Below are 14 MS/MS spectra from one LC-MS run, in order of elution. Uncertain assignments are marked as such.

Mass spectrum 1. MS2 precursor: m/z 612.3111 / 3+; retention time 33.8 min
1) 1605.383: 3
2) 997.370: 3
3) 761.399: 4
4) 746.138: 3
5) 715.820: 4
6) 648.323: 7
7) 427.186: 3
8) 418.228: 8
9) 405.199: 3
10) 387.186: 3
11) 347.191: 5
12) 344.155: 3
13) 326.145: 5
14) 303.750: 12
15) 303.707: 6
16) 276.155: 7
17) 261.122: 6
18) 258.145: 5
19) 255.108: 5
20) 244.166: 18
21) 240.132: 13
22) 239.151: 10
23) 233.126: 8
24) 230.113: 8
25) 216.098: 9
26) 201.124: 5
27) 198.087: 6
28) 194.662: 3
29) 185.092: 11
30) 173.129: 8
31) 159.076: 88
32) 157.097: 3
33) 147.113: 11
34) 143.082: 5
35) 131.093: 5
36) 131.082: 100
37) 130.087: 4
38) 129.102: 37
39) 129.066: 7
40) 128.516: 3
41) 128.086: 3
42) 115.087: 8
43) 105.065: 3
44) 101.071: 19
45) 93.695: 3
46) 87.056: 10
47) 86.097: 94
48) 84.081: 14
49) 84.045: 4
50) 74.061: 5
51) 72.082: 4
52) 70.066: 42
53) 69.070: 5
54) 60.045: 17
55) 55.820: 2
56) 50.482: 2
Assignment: SAAGSQKPYPSLTEAAEK
Match probability: 0.90
Error: +0.3 ppm
Fragment matches: a2 at 131.082, immonium L/I at 86.097, b2 at 159.076, immonium P at 70.066, y1-H2O at 129.102, immonium Q at 101.071, a1 at 60.045, immonium K-NH3 at 84.081, internal PS at 185.092, y1 at 147.113, internal SQ at 216.098, b3 at 230.113, internal SL-CO at 173.129, y4 at 418.228, internal PY-CO at 233.126, internal AA-CO at 115.087, internal AG at 129.066, y2 at 276.155, y6 at 648.323, internal PY at 261.122, internal SQ-H2O at 198.087, y3 at 347.191, internal AA at 143.082, y1²⁺ at 74.061, y2-H2O at 258.145, internal SL at 201.124, y1-NH3 at 130.087, y7 at 761.399, immonium E-H2O at 84.045, internal PS-CO at 157.097, internal AGSQ at 344.155

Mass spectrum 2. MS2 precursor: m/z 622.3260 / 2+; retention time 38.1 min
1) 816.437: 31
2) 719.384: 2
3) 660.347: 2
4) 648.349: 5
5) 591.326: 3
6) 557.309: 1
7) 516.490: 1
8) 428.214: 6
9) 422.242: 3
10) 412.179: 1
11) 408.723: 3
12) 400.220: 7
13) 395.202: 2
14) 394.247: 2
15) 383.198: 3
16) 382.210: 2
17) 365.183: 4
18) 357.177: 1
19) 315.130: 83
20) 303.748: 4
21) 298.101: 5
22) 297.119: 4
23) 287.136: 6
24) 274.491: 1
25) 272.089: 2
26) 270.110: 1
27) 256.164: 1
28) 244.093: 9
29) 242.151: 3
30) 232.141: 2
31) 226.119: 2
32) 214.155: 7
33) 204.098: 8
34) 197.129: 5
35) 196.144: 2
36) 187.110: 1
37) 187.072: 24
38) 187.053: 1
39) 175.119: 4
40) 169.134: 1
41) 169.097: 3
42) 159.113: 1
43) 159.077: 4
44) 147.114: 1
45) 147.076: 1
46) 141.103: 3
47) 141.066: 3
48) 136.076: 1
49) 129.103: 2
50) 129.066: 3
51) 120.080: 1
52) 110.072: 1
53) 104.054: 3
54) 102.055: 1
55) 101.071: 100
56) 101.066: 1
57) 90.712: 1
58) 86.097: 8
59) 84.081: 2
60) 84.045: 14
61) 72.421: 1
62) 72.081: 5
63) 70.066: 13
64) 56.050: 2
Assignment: ADQIPAGPVYGR
Match probability: 0.99
Error: +1.4 ppm
Fragment matches: immonium Q at 101.071, b3 at 315.130, y8 at 816.437, b2 at 187.072, immonium Q-NH3 at 84.045, immonium P at 70.066, internal DQ at 244.093, immonium L/I at 86.097, internal QI-CO at 214.155, a4 at 400.220, a3 at 287.136, b4 at 428.214, internal PV at 197.129, b3-NH3 at 298.101, y6 at 648.349, immonium V at 72.081, a2 at 159.077, y1 at 175.119, b3-H2O at 297.119, internal PA-CO at 141.103, internal PA at 169.097, y5 at 591.326, y8²⁺ at 408.723, internal AG at 129.066, internal QI at 242.151, internal PAGPV at 422.242, y7 at 719.384, y2 at 232.141, y3 at 395.202, internal PAG at 226.119, internal DQI at 357.177, internal PV-CO at 169.134, immonium Y at 136.076

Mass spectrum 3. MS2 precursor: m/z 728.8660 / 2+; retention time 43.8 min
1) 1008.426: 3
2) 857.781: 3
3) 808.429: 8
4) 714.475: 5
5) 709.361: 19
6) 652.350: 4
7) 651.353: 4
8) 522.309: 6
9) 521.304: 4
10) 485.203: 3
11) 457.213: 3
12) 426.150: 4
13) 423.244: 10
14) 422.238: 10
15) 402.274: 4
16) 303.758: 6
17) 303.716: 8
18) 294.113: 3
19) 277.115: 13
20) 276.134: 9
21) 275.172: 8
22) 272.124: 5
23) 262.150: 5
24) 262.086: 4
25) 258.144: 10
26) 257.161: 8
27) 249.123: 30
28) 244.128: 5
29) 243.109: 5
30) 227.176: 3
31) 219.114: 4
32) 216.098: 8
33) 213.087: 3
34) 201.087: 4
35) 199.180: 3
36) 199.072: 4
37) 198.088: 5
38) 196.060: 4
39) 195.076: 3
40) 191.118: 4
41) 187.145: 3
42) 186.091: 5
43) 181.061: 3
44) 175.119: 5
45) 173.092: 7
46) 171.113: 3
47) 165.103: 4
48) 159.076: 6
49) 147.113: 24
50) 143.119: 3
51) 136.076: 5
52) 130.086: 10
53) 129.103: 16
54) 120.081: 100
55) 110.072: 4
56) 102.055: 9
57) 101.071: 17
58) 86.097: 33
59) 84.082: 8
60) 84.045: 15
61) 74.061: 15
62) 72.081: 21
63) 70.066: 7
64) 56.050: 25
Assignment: GTTNQFVGSGFVSR
Match probability: 0.90
Error: +4.7 ppm
Fragment matches: immonium F at 120.081, immonium V at 72.081, y7 at 709.361, immonium Q at 101.071, immonium T at 74.061, immonium Q-NH3 at 84.045, y8 at 808.429, b2 at 159.076, y2 at 262.150, internal VGS at 244.128, y1 at 175.119, b5-NH3 at 485.203

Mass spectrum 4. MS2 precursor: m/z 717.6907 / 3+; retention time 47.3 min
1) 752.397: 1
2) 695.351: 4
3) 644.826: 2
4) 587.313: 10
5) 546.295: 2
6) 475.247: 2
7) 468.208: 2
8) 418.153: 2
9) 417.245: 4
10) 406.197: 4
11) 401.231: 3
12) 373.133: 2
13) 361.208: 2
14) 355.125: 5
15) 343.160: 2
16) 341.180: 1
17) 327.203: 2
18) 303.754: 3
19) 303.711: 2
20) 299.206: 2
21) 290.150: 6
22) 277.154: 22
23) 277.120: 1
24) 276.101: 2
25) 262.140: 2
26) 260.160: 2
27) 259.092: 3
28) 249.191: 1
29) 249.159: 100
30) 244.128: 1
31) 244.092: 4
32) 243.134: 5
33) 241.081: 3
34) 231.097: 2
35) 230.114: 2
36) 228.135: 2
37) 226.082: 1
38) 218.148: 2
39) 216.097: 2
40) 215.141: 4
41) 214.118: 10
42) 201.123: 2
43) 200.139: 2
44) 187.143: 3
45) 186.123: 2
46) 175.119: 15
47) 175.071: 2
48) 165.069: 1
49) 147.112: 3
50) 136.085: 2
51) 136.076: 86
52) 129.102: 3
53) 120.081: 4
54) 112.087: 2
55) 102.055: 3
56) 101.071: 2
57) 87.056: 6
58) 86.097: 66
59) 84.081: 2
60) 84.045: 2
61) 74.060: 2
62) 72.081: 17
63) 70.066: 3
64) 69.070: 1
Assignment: YIEENLTDASVDRVEIER
Match probability: 0.99
Error: +0.5 ppm
Fragment matches: a2 at 249.159, immonium Y at 136.076, immonium L/I at 86.097, b2 at 277.154, immonium V at 72.081, y1 at 175.119, y10²⁺ at 587.313, immonium N at 87.056, internal EEN-H2O at 355.125, internal IE at 243.134, b3 at 406.197, y12²⁺ at 695.351, internal EN at 244.092, y3 at 417.245, immonium E at 102.055, internal EE at 259.092, y6²⁺ at 401.231, internal EE-H2O at 241.081, immonium E-H2O at 84.045, internal EE-CO at 231.097, internal EEN at 373.133, y11²⁺ at 644.826, internal NL-CO at 200.139, internal EN-CO at 216.097, internal NL at 228.135, immonium T at 74.060, immonium R-NH3 at 112.087, internal EN-H2O at 226.082

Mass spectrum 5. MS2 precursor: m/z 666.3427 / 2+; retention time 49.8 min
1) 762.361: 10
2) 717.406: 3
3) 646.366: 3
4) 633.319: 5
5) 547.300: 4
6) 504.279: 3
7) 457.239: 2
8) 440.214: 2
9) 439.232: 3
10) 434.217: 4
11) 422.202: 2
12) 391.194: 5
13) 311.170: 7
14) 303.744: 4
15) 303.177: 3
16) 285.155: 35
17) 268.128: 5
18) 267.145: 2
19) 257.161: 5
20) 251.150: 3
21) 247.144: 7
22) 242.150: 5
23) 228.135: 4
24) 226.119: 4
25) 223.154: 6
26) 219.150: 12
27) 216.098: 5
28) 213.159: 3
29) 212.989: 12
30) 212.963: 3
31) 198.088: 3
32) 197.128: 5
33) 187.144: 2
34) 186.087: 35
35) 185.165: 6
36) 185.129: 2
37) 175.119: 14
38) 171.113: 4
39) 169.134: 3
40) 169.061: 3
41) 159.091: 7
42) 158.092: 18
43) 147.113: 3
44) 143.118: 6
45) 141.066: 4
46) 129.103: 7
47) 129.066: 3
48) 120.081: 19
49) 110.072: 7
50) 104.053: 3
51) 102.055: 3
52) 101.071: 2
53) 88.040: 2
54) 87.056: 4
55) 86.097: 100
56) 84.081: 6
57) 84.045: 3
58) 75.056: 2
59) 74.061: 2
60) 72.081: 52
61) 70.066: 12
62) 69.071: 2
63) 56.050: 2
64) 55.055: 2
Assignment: AGINTIEELTDR
Match probability: 0.99
Error: -1.5 ppm
Fragment matches: immonium L/I at 86.097, internal GIN at 285.155, y1-NH3 at 158.092, y1 at 175.119, y6 at 762.361, y5 at 633.319, b3 at 242.150, y3 at 391.194, immonium N at 87.056, immonium E-H2O at 84.045, y4 at 504.279, b5-H2O at 439.232, b2 at 129.066, immonium E at 102.055, b5 at 457.239, immonium D at 88.040, b5-NH3 at 440.214, immonium T at 74.061, a2 at 101.071

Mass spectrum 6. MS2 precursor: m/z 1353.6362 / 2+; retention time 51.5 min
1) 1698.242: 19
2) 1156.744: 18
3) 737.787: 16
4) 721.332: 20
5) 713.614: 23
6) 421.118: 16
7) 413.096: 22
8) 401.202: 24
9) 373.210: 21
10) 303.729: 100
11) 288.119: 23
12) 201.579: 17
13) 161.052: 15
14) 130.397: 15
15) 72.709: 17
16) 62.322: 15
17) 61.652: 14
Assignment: TADLLDQAPVPTAYQQEEETTEEK
Match probability: 0.60
Fragment matches: b4 at 401.202, b3 at 288.119, a4 at 373.210

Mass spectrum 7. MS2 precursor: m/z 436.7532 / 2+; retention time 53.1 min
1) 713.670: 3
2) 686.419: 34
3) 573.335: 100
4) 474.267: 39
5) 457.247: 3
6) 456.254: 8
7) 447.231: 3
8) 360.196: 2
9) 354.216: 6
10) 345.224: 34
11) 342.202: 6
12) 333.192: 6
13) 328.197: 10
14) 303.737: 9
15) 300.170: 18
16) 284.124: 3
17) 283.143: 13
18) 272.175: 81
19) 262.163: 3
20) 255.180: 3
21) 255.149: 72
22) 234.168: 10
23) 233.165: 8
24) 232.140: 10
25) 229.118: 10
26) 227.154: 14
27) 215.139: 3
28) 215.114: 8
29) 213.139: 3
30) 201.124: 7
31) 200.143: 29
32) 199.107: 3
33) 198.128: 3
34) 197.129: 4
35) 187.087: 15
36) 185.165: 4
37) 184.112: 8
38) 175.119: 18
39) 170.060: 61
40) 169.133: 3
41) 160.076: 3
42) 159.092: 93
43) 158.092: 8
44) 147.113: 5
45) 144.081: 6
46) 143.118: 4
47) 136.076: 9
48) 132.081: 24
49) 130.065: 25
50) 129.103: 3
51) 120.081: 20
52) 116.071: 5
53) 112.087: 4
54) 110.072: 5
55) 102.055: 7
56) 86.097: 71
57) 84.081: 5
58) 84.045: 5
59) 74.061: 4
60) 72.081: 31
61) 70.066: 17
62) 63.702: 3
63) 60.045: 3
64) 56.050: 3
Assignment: WLVELGR
Match probability: 0.99
Error: +0.3 ppm
Fragment matches: y5 at 573.335, immonium W at 159.092, a2 at 272.175, immonium L/I at 86.097, y4 at 474.267, y6 at 686.419, y3 at 345.224, immonium V at 72.081, y1 at 175.119, b2 at 300.170, internal VE at 229.118, y2 at 232.140, y3-NH3 at 328.197, y1-NH3 at 158.092, y4-H2O at 456.254, y2-NH3 at 215.114, internal VE-CO at 201.124, immonium E at 102.055, internal LVE at 342.202, immonium E-H2O at 84.045, immonium R-NH3 at 112.087

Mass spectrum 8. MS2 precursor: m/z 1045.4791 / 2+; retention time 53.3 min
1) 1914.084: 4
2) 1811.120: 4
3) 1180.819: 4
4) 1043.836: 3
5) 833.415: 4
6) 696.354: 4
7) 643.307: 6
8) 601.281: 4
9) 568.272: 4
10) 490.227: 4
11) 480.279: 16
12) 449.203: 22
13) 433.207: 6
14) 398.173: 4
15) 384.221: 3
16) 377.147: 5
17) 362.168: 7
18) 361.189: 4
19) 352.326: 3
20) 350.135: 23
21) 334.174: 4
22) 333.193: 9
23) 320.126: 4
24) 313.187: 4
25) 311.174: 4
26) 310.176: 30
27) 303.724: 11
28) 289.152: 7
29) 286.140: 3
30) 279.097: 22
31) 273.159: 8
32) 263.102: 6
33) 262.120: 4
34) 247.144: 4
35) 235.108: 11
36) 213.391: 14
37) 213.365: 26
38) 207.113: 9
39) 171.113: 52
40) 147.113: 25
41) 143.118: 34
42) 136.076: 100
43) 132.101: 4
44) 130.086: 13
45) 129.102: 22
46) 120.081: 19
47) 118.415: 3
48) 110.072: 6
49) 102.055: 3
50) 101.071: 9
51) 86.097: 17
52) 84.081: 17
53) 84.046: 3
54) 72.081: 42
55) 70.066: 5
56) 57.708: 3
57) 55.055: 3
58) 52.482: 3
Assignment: VAYDFGGVGEFDHTDGLYK
Match probability: 0.90
Error: +0.4 ppm
Fragment matches: immonium Y at 136.076, b2 at 171.113, immonium V at 72.081, a2 at 143.118, y2 at 310.176, y1 at 147.113, internal AYD at 350.135, b4 at 449.203, internal YD at 279.097, y1-H2O at 129.102, immonium F at 120.081, immonium L/I at 86.097, immonium K-NH3 at 84.081, y4 at 480.279, y1-NH3 at 130.086, internal AY at 235.108, internal AY-CO at 207.113, internal VGEF at 433.207, immonium H at 110.072, internal DF at 263.102, internal DFGG at 377.147, y7 at 833.415, b3 at 334.174, internal DFG at 320.126, y6 at 696.354, internal FGG at 262.120, internal FGGV at 361.189, internal VGE at 286.140, immonium E-H2O at 84.046, immonium E at 102.055

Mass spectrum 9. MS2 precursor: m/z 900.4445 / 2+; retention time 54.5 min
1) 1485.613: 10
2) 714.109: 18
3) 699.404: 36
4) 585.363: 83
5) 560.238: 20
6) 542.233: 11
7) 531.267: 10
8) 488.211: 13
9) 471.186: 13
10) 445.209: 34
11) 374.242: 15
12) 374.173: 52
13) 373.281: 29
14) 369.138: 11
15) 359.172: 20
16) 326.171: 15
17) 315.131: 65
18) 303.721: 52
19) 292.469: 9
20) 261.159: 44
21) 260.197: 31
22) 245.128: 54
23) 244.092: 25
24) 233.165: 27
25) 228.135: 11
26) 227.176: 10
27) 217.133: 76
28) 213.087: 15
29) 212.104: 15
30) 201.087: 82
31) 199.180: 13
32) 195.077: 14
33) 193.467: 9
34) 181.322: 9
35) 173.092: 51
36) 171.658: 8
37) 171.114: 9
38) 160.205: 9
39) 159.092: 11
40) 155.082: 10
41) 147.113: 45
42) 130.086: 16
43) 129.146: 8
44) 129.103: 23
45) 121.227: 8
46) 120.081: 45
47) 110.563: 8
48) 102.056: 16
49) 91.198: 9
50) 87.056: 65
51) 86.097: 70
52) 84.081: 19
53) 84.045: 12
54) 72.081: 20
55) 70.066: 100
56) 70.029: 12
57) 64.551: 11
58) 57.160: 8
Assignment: AENPFEADQVNPDLLK
Match probability: 0.90
Error: +0.4 ppm
Fragment matches: immonium P at 70.066, y5 at 585.363, b2 at 201.087, internal PF-CO at 217.133, immonium L/I at 86.097, immonium N at 87.056, b3 at 315.131, internal PF at 245.128, internal PFE at 374.173, a2 at 173.092, immonium F at 120.081, y1 at 147.113, y6 at 699.404, internal PFEA at 445.209, y2 at 260.197, y3 at 373.281, internal EN at 244.092, y1-H2O at 129.103, internal PFEAD at 560.238, internal NPF at 359.172, immonium V at 72.081, immonium K-NH3 at 84.081, immonium E at 102.056, y1-NH3 at 130.086, internal PD at 213.087, internal PDL at 326.171, internal NP at 212.104, internal ENPF at 488.211, internal LL-CO at 199.180, immonium E-H2O at 84.045, internal QV at 228.135, internal LL at 227.176

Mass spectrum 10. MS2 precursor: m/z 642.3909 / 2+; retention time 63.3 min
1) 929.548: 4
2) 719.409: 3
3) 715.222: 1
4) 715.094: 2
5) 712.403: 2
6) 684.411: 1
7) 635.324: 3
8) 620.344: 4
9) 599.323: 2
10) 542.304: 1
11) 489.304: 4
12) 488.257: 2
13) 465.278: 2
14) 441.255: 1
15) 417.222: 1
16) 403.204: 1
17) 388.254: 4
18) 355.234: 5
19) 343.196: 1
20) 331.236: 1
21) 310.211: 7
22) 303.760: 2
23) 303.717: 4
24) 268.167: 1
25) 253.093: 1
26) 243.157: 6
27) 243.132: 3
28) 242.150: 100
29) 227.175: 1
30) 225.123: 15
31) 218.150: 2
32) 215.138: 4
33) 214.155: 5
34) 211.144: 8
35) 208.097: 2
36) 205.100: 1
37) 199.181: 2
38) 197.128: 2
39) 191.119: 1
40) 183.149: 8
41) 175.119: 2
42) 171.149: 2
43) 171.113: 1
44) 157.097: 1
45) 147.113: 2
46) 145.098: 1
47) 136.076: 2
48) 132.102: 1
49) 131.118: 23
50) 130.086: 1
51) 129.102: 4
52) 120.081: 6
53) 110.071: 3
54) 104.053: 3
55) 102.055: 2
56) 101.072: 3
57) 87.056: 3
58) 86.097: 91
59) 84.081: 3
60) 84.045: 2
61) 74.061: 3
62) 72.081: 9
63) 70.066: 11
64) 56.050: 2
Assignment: LQIPLVMTGLAK
Match probability: 0.99
Error: -0.8 ppm
Fragment matches: b2 at 242.150, immonium L/I at 86.097, b2-NH3 at 225.123, immonium P at 70.066, immonium V at 72.081, internal IP at 211.144, internal IP-CO at 183.149, internal PLV at 310.211, b3 at 355.234, a2 at 214.155, y6 at 620.344, y4 at 388.254, y5 at 489.304, y9 at 929.548, y1-H2O at 129.102, immonium M at 104.053, y7 at 719.409, immonium K-NH3 at 84.081, immonium T at 74.061, immonium Q at 101.072, immonium Q-NH3 at 84.045, y1 at 147.113, internal PLVMTG at 599.323, y2 at 218.150, y9²⁺ at 465.278, internal TGLA at 343.196, y1-NH3 at 130.086, internal PLVM at 441.255, internal MTGL at 403.204, internal GL at 171.113, internal PLVMT at 542.304, y3 at 331.236

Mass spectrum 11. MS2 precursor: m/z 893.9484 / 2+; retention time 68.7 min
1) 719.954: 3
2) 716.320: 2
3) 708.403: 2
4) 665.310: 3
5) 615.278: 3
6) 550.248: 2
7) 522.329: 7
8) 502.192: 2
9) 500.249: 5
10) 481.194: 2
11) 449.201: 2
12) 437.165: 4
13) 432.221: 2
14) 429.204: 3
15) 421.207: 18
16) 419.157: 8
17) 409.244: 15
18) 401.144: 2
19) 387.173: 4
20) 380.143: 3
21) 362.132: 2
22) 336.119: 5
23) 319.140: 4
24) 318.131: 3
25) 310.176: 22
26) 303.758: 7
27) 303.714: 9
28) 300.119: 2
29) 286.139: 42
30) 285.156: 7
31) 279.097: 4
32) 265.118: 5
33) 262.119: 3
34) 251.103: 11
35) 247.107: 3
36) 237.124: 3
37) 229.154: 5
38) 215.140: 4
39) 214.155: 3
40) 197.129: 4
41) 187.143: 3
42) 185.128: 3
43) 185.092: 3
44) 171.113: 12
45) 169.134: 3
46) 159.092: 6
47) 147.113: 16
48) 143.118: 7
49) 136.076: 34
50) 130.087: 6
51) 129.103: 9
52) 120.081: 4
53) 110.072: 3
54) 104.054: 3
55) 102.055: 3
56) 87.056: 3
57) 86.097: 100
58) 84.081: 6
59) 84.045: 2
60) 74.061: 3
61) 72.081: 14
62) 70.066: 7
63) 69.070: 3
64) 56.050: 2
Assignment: IGDYTTDIAEWIVYK
Match probability: 0.99
Error: -0.2 ppm
Fragment matches: immonium L/I at 86.097, b3 at 286.139, immonium Y at 136.076, y2 at 310.176, a4 at 421.207, y1 at 147.113, y3 at 409.244, immonium V at 72.081, b2 at 171.113, internal DY-CO at 251.103, y1-H2O at 129.103, y4 at 522.329, a2 at 143.118, immonium K-NH3 at 84.081, immonium W at 159.092, y1-NH3 at 130.087, internal GDY at 336.119, internal IAEW at 500.249, internal YT at 265.118, internal GDYT at 437.165, internal DY at 279.097, internal YT-CO at 237.124, internal YT-H2O at 247.107, internal TTD at 318.131, internal DYT at 380.143, immonium T at 74.061, internal IA at 185.128, immonium E at 102.055, internal DYT-H2O at 362.132, b4 at 449.201, b5 at 550.248, y5 at 708.403, immonium E-H2O at 84.045, internal DYTT at 481.194, internal TTD-H2O at 300.119

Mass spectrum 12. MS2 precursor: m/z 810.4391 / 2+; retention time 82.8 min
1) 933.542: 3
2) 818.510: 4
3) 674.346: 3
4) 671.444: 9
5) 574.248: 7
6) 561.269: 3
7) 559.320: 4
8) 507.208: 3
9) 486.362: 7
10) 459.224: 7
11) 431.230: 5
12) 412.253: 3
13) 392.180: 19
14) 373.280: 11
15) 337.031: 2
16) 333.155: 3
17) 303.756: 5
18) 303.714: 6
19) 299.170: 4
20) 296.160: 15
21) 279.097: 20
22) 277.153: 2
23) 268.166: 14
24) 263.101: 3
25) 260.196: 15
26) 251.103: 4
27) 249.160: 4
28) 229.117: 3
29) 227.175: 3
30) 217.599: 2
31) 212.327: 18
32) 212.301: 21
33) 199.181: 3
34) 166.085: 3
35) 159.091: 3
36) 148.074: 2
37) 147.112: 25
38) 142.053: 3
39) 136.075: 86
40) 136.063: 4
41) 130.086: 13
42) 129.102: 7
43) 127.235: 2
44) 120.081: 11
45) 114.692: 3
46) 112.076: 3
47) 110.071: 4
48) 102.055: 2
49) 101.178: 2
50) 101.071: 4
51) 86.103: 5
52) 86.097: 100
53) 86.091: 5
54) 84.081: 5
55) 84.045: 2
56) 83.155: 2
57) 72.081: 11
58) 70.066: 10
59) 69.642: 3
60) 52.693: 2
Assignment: (pyro)-QAIYDLDFGQLLIK
Match probability: 0.99
Error: +1.8 ppm
Fragment matches: immonium L/I at 86.097, immonium Y at 136.075, y1 at 147.112, internal YD at 279.097, internal IYD at 392.180, y2 at 260.196, b3 at 296.160, a3 at 268.166, y1-NH3 at 130.086, immonium F at 120.081, y3 at 373.280, y6 at 671.444, y1-H2O at 129.102, b5 at 574.248, y4 at 486.362, b4 at 459.224, immonium K-NH3 at 84.081, a4 at 431.230, immonium Q at 101.071, internal IY-CO at 249.160, internal GQL at 299.170, internal YD-CO at 251.103, y7 at 818.510, internal YDLD at 507.208, internal LL at 227.175, internal GQLL at 412.253, internal FGQ at 333.155, internal LL-CO at 199.181, internal DL at 229.117, y8 at 933.542, internal DF at 263.101, internal IY at 277.153, a1 at 84.045

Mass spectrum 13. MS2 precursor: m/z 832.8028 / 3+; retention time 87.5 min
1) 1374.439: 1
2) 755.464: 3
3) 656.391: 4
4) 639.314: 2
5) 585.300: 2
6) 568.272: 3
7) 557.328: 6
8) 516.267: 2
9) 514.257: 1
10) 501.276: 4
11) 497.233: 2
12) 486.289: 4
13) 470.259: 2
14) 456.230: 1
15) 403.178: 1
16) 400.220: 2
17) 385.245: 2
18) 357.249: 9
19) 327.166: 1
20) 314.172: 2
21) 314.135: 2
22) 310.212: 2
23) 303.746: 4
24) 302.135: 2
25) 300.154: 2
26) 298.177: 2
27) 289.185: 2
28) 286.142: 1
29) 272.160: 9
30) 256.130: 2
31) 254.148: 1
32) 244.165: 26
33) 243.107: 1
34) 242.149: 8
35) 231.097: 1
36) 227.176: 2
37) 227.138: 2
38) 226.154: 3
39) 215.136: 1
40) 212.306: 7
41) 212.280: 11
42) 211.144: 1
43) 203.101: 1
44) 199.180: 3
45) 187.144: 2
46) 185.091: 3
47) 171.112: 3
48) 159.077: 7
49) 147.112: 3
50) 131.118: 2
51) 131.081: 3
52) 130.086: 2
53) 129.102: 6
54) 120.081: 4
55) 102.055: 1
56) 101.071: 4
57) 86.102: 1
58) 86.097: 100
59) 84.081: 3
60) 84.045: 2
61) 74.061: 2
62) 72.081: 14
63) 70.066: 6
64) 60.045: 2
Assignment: SALQNAASVSALLLTTEAVVAELPK
Match probability: 0.99
Error: +0.8 ppm
Fragment matches: immonium L/I at 86.097, y2 at 244.165, immonium V at 72.081, b3 at 272.160, y3 at 357.249, internal LQ at 242.149, b2 at 159.077, immonium P at 70.066, y5 at 557.328, y1-H2O at 129.102, y4 at 486.289, y6 at 656.391, immonium Q at 101.071, y1 at 147.112, y2-H2O at 226.154, immonium K-NH3 at 84.081, b6-NH3 at 568.272, a2 at 131.081, y7 at 755.464, internal TT-H2O at 185.091, internal LL-CO at 199.180, internal AV at 171.112, immonium E-H2O at 84.045, internal LL at 227.176, y2-NH3 at 227.138, b4 at 400.220, b6 at 585.300, internal EAV at 300.154, internal SALL at 385.245, internal AEL at 314.172, y1²⁺ at 74.061, internal LT-CO at 187.144, internal TEA at 302.135, b5-NH3 at 497.233, a1 at 60.045, y1-NH3 at 130.086, b7-NH3 at 639.314, internal TE at 231.097, immonium E at 102.055, b5 at 514.257, internal QN at 243.107, internal LP at 211.144, internal TT at 203.101, internal LT at 215.136, b3-H2O at 254.148

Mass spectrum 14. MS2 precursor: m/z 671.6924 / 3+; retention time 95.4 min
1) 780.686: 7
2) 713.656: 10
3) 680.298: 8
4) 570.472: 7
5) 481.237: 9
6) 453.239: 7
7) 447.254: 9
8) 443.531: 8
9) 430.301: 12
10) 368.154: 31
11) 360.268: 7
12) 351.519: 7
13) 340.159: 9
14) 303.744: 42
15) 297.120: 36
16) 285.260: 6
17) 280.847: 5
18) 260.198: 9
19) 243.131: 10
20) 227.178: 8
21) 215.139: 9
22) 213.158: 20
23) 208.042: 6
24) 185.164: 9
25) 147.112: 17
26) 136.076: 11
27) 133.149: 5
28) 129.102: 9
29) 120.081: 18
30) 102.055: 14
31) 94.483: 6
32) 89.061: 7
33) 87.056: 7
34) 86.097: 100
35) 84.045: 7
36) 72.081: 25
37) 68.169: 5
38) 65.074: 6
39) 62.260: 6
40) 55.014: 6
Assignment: (pyro)-QANAILEEDLENFIAVLK
Match probability: 0.90
Error: +4.3 ppm
Fragment matches: immonium L/I at 86.097, b3 at 297.120, b4 at 368.154, immonium V at 72.081, internal VL at 213.158, immonium F at 120.081, y1 at 147.112, immonium E at 102.055, y4 at 430.301, internal LE at 243.131, b5 at 481.237, internal VL-CO at 185.164, internal LE-CO at 215.139, y2 at 260.198, y1-H2O at 129.102, a4 at 340.159, immonium N at 87.056, a1 at 84.045

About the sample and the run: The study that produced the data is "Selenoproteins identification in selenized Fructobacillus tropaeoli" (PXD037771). The sample was sourced from Fructobacillus tropaeoli. The sample: strain: CRL 2034; material: cell-free extract; medium: MRSf; time: 24 h growth; extract: size-exclusion chromatography selenium peak fraction, trypsin digest. Proteins were proteolysed with trypsin. Tandem mass spectra were obtained on Q Exactive HF by means of HCD fragmentation.